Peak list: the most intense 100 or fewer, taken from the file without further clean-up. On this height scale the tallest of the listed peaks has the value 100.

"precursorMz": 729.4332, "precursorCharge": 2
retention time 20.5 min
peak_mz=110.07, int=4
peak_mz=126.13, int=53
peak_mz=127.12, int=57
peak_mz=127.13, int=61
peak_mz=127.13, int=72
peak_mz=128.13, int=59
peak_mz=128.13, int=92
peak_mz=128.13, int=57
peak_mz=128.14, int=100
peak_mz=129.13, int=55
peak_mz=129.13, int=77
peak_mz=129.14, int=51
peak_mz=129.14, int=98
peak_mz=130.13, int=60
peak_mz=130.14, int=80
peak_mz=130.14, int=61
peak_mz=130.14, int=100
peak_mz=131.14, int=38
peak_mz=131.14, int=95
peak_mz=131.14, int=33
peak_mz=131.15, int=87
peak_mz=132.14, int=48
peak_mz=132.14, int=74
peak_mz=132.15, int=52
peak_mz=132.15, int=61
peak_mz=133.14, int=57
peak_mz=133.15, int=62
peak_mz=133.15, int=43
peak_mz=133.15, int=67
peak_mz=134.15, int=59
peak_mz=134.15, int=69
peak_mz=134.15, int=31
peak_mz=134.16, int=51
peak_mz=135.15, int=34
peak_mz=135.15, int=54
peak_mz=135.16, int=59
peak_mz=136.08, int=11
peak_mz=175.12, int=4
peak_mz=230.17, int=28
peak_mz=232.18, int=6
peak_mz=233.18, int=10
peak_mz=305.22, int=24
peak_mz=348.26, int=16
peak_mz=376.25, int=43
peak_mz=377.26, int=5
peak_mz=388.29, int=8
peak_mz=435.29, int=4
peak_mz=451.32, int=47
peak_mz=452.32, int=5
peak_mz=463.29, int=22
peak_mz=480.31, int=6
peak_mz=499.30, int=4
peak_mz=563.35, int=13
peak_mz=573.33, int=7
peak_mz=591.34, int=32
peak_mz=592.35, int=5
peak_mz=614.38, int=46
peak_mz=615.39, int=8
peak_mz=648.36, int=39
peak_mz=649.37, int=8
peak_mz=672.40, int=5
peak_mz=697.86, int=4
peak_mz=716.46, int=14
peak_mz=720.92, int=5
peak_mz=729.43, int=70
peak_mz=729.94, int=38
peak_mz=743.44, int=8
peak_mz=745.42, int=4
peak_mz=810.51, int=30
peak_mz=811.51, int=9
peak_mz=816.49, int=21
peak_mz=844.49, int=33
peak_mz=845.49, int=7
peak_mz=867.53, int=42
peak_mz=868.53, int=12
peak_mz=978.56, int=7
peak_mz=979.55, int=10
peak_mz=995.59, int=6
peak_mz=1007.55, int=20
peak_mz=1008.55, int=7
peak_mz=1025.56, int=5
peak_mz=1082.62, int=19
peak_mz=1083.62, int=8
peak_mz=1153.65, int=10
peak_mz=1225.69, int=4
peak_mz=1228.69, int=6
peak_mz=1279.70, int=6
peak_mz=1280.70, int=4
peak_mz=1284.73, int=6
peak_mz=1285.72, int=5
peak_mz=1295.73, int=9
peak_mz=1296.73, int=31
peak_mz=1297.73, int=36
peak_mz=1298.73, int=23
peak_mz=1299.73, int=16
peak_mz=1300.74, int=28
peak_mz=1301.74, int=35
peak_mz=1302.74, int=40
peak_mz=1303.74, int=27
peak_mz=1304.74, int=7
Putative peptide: (tmtpro)-ASQGPVYK(tmtpro) (0.99)
PTMs: a TMTpro tag on the N-terminus and a TMTpro tag on K8
Monoisotopic mass: 1456.8535 Da
Error: -1.1 ppm
Cleavages seen: 7 of 7
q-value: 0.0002
From protein: Calcium-regulated heat-stable protein 1 (CARHSP1, Q9Y2V2)
Residues the ladder does not order: none
Assignments: 451.32 is y1, 614.38 is y2, 810.51 is y4, 867.53 is y5, 995.59 is y6, 1082.62 is y7, 376.25 is b1, 463.29 is b2, 591.34 is b3, 648.36 is b4, 745.42 is b5, 844.49 is b6, 1007.55 is b7, 978.56 is y6-NH3, 573.33 is b3-H2O, 348.26 is a1, 435.29 is a2, 563.35 is a3, 816.49 is a6, 979.55 is a7, 720.92 is prec-NH3²⁺, 729.43 is prec²⁺, 136.08 is imm(Y), 305.22 is whole tag, 126.13 is tag reporter, 127.12 is tag reporter, 127.13 is tag reporter, 127.13 is tag reporter, 128.13 is tag reporter, 128.13 is tag reporter, 128.13 is tag reporter, 128.14 is tag reporter, 129.13 is tag reporter, 129.13 is tag reporter, 129.14 is tag reporter, 129.14 is tag reporter, 130.13 is tag reporter, 130.14 is tag reporter, 130.14 is tag reporter, 130.14 is tag reporter, 131.14 is tag reporter, 131.14 is tag reporter, 131.14 is tag reporter, 131.15 is tag reporter, 132.14 is tag reporter, 132.14 is tag reporter, 132.15 is tag reporter, 132.15 is tag reporter, 133.14 is tag reporter, 133.15 is tag reporter, 133.15 is tag reporter, 133.15 is tag reporter, 134.15 is tag reporter, 134.15 is tag reporter, 134.15 is tag reporter, 134.16 is tag reporter, 135.15 is tag reporter, 135.15 is tag reporter, 135.16 is tag reporter, 377.26 is b1+i, 452.32 is y1+i, 592.35 is b3+i, 615.39 is y2+i, 649.37 is b4+i, 729.94 is prec²⁺+i, 811.51 is y4+i, 845.49 is b6+i, 868.53 is y5+i, 1008.55 is b7+i, 1083.62 is y7+i

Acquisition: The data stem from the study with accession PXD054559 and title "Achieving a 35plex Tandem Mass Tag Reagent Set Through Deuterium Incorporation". Taxonomy: Homo sapiens. Conditions of this sample: material: cells. Enzyme: trypsin. Fragmentation mode: HCD.